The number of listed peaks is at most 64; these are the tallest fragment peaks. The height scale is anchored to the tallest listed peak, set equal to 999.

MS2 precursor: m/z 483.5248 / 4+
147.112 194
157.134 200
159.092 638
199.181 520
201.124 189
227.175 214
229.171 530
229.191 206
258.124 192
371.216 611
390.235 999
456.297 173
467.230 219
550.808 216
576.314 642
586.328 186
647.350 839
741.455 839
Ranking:
- IKVFNSKDPAAIAWGSVK (prob. 90%)
Mods: none
Precursor error: +1.3 ppm
Share of listed intensity explained: 51%
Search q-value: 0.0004
Fragment assignments: 147.112 = y1 | 159.092 = imm W | 258.124 = internal AW | 390.235 = y4 | 550.808 = b10++ | 576.314 = y5 | 586.328 = b11++ | 647.350 = y6

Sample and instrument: The material is from Caenorhabditis elegans. The sample: material: whole animals, neuronal proteins labelled by TurboID; genotype: pan-neuronal pkc-1(A160E) gain of function; pan-neuronal TurboID; time: young adult; extract: streptavidin-enriched proteins, total peptides. Digest: trypsin. Setup: Q Exactive HF, HCD.